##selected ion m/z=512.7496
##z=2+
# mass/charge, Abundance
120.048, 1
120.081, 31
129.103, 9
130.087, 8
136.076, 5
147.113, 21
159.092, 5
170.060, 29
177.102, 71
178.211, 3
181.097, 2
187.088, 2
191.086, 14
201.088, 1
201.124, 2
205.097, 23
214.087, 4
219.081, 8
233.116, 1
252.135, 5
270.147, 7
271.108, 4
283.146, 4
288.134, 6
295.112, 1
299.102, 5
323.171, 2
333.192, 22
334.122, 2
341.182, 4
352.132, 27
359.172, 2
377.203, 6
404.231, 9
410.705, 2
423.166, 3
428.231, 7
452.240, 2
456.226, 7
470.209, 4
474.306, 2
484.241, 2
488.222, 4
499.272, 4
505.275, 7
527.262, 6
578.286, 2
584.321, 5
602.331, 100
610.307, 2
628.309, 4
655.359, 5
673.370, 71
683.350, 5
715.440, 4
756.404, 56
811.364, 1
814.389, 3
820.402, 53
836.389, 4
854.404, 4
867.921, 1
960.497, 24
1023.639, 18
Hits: {"GFM[Oxidation]APTAWK": 0.99}
Chemical formula: C48H69N11O12S; Mass error: -0.1 ppm; Explained intensity: 79%; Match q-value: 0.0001; Order taken from the database: none
Fragment assignments:
| m/z | ion |
|---|---|
| 147.113 | y1+ |
| 333.192 | y2+ |
| 404.231 | y3+ |
| 505.275 | y4+ |
| 602.331 | y5+ |
| 673.370 | y6+ |
| 820.402 | y7+ |
| 410.705 | y7++ |
| 484.241 | y8++ |
| 205.097 | b2+ |
| 352.132 | b3+ |
| 423.166 | b4+ |
| 129.103 | y1-H2O+ |
| 130.087 | y1-NH3+ |
| 584.321 | y5-H2O+ |
| 655.359 | y6-H2O+ |
| 756.404 | y7-CH4SO+ |
| 452.240 | y8-CH4SO++ |
| 187.088 | b2-H2O+ |
| 288.134 | b3-CH4SO+ |
| 334.122 | b3-H2O+ |
| 359.172 | b4-CH4SO+ |
| 456.226 | b5-CH4SO+ |
| 628.309 | b7-CH4SO+ |
| 814.389 | b8-CH4SO+ |
| 177.102 | a2+ |
| 191.086 | int M[Oxidation]A-CO |
| 219.081 | int M[Oxidation]A |
| 252.135 | int APT-H2O |
| 270.147 | int APT |
| 295.112 | int FM[Oxidation] |
| 341.182 | int APTA |
| 120.081 | imm F |
| 159.092 | imm W |

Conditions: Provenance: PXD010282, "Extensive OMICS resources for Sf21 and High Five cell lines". The study's record names Spodoptera frugiperda and Trichoplusia ni. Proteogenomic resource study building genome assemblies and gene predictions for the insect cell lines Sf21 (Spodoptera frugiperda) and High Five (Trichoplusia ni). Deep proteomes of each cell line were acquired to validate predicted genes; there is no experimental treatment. Experimental condition: strain: High Five; material: cells; extract: tryptic peptides, high pH reversed-phase prefractionated; method: MaxQuant Andromeda peak list, HCD FTMS. Cleaved with trypsin. The software merged each recognised isotope cluster into one peak at charge 1.